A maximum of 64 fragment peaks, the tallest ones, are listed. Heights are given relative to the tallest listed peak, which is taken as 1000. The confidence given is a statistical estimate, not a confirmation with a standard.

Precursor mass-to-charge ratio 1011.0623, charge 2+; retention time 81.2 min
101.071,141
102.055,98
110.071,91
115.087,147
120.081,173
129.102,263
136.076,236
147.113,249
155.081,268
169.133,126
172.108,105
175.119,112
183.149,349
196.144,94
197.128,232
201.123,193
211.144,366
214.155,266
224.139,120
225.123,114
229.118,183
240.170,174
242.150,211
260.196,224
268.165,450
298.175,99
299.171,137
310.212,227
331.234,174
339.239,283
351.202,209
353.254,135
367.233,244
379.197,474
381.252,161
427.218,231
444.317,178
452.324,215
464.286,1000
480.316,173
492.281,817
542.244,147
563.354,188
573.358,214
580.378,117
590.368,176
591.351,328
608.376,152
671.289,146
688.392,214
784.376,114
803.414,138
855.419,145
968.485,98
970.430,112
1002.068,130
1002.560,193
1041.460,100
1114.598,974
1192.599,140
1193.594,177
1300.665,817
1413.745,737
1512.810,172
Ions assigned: 147.113 is y1, 260.196 is y2, 331.234 is y3, 444.317 is y4, 573.358 is y5, 688.392 is y6, 803.414 is y7, 1114.598 is y10, 1300.665 is y12, 1413.745 is y13, 1512.810 is y14, 242.150 is b2, 299.171 is b3, 608.376 is b6, 129.102 is y1-H2O, 224.139 is b2-H2O, 225.123 is b2-NH3, 379.197 is b4-NH3, 492.281 is b5-NH3, 590.368 is b6-H2O, 591.351 is b6-NH3, 101.071 is a1, 214.155 is a2, 580.378 is a6, 155.081 is int. GP, 183.149 is int. PL-CO, 201.123 is int. LD-CO, 211.144 is int. PL, 229.118 is int. LD, 268.165 is int. LGP, 310.212 is int. PLV, 367.233 is int. GPLV, 381.252 is int. LGPL, 427.218 is int. PTLD, 480.316 is int. PLVLG, 542.244 is int. PTLDD, 671.289 is int. PTLDDE, 102.055 is imm. E
Interpretation: QLGPLVLGEPTLDDELALK
Posterior probability: 99%
Next best: none
Intensity explained: 69%
Cleavages seen: 13 of 18
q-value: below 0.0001
Order taken from the database: Q1-L2, P4-L5, G8-E9, P10-L12

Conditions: Sample source (organism): Drosophila melanogaster. Digestion: trypsin. The peptide ions were fragmented by HCD; the mass spectrometer was Q Exactive.